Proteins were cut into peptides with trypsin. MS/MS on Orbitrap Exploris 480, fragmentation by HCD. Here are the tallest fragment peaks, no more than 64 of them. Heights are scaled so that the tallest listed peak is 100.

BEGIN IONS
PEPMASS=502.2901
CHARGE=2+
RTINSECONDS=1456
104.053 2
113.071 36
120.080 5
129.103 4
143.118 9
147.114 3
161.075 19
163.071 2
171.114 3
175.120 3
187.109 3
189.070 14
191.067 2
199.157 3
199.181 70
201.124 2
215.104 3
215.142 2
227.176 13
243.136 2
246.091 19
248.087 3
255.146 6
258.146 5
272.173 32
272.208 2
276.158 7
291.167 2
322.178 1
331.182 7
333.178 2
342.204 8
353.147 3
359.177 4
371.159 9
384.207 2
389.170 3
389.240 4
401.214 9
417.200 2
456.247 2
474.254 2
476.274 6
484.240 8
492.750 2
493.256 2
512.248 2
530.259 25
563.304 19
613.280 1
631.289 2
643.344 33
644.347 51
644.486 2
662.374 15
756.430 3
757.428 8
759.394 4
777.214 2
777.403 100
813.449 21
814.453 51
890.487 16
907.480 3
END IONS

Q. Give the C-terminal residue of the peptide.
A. Lysine (K)

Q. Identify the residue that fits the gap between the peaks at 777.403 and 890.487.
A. The residue matching the gap of 113.084 is leucine or isoleucine (L/I), residue mass 113.084.

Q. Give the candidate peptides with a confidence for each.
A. LIDVSSIEK (0.99)

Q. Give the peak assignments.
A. 129.103 [y1-18]; 147.114 [y1]; 199.181 [a2]; 227.176 [b2]; 258.146 [y2-18]; 276.158 [y2]; 342.204 [b3]; 389.170 [DVSS internal]; 389.240 [y3]; 417.200 [SSIE internal]; 476.274 [y4]; 563.304 [y5]; 662.374 [y6]; 759.394 [y7-18]; 777.403 [y7]; 890.487 [y8]
Probably co-isolated: GMGLLEEPR (2+), giving 175.120 [y1]; 189.070 [b2]; 246.091 [b3]; 272.173 [y2]; 359.177 [b4]; 401.214 [y3]; 530.259 [y4]; 643.344 [y5]; 756.430 [y6]; 813.449 [y7]